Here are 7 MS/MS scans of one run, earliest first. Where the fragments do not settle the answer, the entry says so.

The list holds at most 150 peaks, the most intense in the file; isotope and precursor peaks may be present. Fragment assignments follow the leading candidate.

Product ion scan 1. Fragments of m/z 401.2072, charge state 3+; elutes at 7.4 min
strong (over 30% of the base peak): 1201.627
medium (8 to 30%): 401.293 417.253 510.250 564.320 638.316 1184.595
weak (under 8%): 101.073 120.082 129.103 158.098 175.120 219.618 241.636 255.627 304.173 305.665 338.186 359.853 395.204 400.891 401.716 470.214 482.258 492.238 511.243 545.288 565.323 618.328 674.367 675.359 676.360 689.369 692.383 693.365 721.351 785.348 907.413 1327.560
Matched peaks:
ion	m/z
y1 +R	175.12
y3 +LE	417.25
y4 +F	564.32
y5 +Q	692.38
b4	510.25
b4^2	255.63
b5 +Q	638.32
y5-H2O	674.37
y5-NH3	675.36
y5-NH3^2	338.19
b4-H2O	492.24
p-H2O^3	395.20
p	1201.63
Q immonium	101.07
F immonium	120.08
y4 isotope	565.32
Assignment: TRDHQFLER
Confidence: 95%
Close rivals: none
Formula: C51H80N18O16; Share of listed intensity explained: 70%; Neutral mass: 1200.600 Da

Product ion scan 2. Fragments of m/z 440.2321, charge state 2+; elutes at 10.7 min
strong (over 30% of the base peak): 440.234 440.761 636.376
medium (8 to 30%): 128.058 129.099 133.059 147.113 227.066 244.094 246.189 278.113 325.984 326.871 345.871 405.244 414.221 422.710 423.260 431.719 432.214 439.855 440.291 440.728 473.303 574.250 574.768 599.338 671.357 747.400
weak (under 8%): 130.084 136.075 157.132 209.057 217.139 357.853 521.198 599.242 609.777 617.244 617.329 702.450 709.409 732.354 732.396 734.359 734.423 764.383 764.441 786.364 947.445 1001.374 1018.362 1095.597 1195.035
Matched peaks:
ion	m/z
y1 +K	147.11
y4 +NIV	473.30
y5 +Y	636.38
y6 +Q	764.44
b2 +DQ	244.09
b4 +YN	521.20
y1-NH3	130.08
y6-NH3	747.40
b2-NH3	227.07
p-NH3^2	431.72
p^2	440.23
int(YN)	278.11
Y immonium	136.08
Assignment: DQYNIVK
Confidence: 85%
Close rivals: none
Formula: C39H62N10O13; Share of listed intensity explained: 42%; Neutral mass: 878.450 Da

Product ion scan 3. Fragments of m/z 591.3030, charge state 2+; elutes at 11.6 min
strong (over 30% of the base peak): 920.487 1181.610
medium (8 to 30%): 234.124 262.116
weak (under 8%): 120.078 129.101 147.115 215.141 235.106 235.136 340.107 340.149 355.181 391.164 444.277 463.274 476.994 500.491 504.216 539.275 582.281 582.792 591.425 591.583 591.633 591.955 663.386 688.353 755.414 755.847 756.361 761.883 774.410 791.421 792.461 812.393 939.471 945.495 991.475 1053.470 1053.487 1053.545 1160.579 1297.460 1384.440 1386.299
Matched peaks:
ion	m/z
y1 +K	147.12
y4 +GMK	463.27
y6 +IS	663.39
y8 +EQ	920.49
b2 +NF	262.12
b3 +E	391.16
y7-NH3	774.41
a2	234.12
p-NH3^2	582.79
p	1181.61
F immonium	120.08
Assignment: NFEQISGMKK
Confidence: 75%
Close rivals: none
Neutral mass: 1180.591 Da

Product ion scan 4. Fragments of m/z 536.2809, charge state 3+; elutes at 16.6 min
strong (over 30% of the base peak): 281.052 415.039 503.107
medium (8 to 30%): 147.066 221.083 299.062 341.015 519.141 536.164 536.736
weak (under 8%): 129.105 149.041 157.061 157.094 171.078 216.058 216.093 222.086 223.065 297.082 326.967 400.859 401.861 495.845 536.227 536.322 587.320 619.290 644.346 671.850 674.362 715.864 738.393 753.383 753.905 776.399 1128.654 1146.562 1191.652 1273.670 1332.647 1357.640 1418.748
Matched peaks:
ion	m/z
y10^2	587.32
y12^2 +SS	674.36
y13 +A	1418.75
y14^2 +S	753.38
b2-H2O	171.08
Assignment: TSASSKISPVMM[+15.9949]VPR
Confidence: 35%
Close rivals: TSASSKISPVM[+15.9949]MVPR, probability 30%
Neutral mass: 1605.821 Da

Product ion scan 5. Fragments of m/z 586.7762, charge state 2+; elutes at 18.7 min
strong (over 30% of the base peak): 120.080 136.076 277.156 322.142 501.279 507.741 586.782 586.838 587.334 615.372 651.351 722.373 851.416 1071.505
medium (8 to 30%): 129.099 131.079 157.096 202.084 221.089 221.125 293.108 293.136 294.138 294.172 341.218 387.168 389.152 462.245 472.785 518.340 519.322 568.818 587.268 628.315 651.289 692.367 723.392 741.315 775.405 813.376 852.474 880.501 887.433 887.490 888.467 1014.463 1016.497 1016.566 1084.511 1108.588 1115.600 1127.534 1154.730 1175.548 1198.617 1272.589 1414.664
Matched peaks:
ion	m/z
y6	722.37
y7 +E	851.42
y8 +Y	1014.46
y8^2	507.74
y9 +G	1071.51
b3 +TGY	322.14
y2-NH3	277.16
a2	131.08
p^2	586.78
F immonium	120.08
Y immonium	136.08
Assignment: TGYEADIEFK
Confidence: 50%
Close rivals: none
Neutral mass: 1171.538 Da

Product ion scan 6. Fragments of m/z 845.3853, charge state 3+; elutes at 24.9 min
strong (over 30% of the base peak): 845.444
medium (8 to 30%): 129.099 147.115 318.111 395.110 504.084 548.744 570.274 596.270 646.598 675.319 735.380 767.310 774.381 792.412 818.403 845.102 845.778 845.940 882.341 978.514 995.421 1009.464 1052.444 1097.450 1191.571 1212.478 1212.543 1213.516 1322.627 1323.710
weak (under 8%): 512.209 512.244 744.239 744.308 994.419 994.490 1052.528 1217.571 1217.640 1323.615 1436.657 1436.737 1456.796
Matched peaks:
ion	m/z
y6	735.38
y7 +G	792.41
y10 +C[+57.0215]ME	1212.54
b7	767.31
b8 +D	882.34
b9 +L	995.42
b10^2 +T	548.74
b12 +LI	1322.63
y7-H2O	774.38
y14-NH3^2	818.40
b11-H2O^2	596.27
int(MEG)	318.11
Assignment: HNTNNGEDLTLIC[+57.0215]MEGPQFSTR
Confidence: 90%
Close rivals: none
Formula: C104H164N32O38S2; Share of listed intensity explained: 27%; Neutral mass: 2533.134 Da

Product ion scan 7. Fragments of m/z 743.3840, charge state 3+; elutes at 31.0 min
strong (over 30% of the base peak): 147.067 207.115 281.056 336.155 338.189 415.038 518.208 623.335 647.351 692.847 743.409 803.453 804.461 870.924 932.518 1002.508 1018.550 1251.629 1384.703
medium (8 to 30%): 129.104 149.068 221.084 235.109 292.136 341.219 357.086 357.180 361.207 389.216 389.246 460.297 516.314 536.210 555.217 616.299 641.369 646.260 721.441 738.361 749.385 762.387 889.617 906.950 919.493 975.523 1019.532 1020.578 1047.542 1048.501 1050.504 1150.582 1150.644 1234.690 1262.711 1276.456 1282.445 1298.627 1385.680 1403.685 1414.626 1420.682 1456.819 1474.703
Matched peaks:
ion	m/z
y2 +YR	338.19
y8	1002.51
y12	1384.70
y12^2	692.85
y13^2 +L	749.39
y15^2 +NE	870.92
Assignment: FGVLANELPDGIEIHGIDYR
Confidence: 75%
Close rivals: none
Neutral mass: 2227.130 Da

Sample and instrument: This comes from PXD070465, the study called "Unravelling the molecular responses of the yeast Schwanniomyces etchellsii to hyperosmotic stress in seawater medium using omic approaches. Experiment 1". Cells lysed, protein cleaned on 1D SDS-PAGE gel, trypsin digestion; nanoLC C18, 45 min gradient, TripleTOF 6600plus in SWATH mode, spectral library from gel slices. Sample conditions: organism: Schwanniomyces etchellsii; strain: CECT 11406; material: yeast cells. Digestion: trypsin. MS/MS acquired on TripleTOF 6600+.